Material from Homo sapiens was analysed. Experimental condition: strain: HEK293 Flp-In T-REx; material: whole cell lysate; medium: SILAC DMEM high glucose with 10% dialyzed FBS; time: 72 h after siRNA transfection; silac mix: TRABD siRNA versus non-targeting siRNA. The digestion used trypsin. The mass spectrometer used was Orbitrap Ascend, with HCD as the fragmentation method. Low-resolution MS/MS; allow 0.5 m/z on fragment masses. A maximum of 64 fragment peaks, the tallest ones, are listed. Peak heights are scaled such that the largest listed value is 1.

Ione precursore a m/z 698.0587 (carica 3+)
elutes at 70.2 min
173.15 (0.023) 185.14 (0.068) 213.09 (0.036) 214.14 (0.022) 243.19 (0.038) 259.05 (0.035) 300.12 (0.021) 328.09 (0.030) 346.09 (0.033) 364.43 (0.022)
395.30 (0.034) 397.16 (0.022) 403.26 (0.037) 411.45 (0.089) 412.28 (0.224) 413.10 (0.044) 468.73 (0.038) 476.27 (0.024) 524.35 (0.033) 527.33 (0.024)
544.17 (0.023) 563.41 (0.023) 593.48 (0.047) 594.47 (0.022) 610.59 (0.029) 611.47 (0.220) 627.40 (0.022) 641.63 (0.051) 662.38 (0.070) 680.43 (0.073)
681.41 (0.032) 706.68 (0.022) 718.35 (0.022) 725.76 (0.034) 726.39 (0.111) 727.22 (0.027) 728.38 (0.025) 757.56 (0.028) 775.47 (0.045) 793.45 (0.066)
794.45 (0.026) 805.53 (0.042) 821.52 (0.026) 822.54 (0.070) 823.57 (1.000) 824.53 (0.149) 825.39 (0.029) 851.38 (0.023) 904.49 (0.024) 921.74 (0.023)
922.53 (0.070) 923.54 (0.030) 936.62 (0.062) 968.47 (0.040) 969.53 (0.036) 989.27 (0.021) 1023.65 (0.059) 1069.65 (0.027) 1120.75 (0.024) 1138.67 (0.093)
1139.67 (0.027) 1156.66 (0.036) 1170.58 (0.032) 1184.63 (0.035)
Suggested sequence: EK[Label:13C(6)15N(2)]LDSVIEFSIPDSLLIR[Label:13C(6)15N(4)] (firm, 99%)
Mods: a heavy SILAC label on K2 and a heavy SILAC label on R18
Molecular formula: C82[13C]12H156N16[15N]6O30
Calculated monoisotopic mass: 2091.1582 Da
Mass error: -1.9 ppm
Bond coverage: 11 of 17
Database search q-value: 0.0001
Protein: Adenylate kinase 2, mitochondrial (AK2, P54819)
Observed mass: 2091.154 Da
Assigned peaks: 185.14 y1, 411.45 y3, 412.28 y7++, 476.27 b4-H2O, 524.35 y4, 563.41 b5-H2O, 593.48 y5-H2O, 611.47 y5, 662.38 b6-H2O, 680.43 b6, 681.41 b6 M+1, 726.39 y6, 727.22 y6 M+1, 775.47 b7-H2O, 793.45 b7, 794.45 b7 M+1, 805.53 y7-H2O, 823.57 y7, 824.53 y7 M+1, 904.49 b8-H2O, 922.53 b8, 923.54 b8 M+1, 936.62 y8, 1023.65 y9, 1069.65 b9, 1138.67 b10-H2O, 1139.67 b10-H2O M+1, 1156.66 b10